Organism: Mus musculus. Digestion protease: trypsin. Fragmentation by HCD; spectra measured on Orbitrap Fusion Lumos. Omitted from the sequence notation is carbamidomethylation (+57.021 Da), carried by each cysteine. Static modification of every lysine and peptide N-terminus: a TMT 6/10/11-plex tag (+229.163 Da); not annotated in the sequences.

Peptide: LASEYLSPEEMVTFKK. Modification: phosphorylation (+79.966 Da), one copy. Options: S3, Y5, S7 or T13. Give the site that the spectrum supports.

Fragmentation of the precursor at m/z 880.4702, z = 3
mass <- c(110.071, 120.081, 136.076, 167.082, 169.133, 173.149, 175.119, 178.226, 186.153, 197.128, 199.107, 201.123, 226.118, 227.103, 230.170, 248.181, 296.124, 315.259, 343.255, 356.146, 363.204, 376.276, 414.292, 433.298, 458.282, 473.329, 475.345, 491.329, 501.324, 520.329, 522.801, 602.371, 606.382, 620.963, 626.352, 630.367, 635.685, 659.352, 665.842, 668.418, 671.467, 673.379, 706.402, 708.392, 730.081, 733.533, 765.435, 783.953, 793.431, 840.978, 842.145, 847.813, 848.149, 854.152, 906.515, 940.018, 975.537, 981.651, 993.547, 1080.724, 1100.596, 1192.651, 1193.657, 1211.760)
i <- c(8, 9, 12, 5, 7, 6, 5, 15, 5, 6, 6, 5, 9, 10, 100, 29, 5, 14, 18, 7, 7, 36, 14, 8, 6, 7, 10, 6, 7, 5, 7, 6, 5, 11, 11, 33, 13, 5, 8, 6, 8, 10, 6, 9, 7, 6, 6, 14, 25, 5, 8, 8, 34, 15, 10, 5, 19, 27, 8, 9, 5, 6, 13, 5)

What is seen for b5 at 793.431 and b6 at 906.515 fits S7 and does not fit Y5. The signal assigned to b4 at 630.367, b5 at 793.431 and b6 at 906.515 is compatible with S7 and not with S3. S7 accounts for y9++ at 783.953, y4 at 981.651 and y5 at 1080.724, which T13 cannot do. The site is S7, that is, LASEYLS[Phospho]PEEMVTFKK.

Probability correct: 0.99
Ion assignments: [(230.170, "cleaved tag"), (376.276, "y1"), (630.367, "b4"), (981.651, "y4"), (793.431, "b5"), (975.537, "b7-H3PO4"), (343.255, "b1"), (315.259, "a1"), (783.953, "y9++"), (414.292, "b2"), (136.076, "imm Y"), (906.515, "b6"), (120.081, "imm F"), (1080.724, "y5"), (847.813, "p-H3PO4+++"), (501.324, "b3"), (473.329, "a3"), (356.146, "internal PEE"), (602.371, "a4"), (765.435, "a5"), (491.329, "y4++"), (733.533, "y2"), (1211.760, "y6"), (606.382, "y6++")]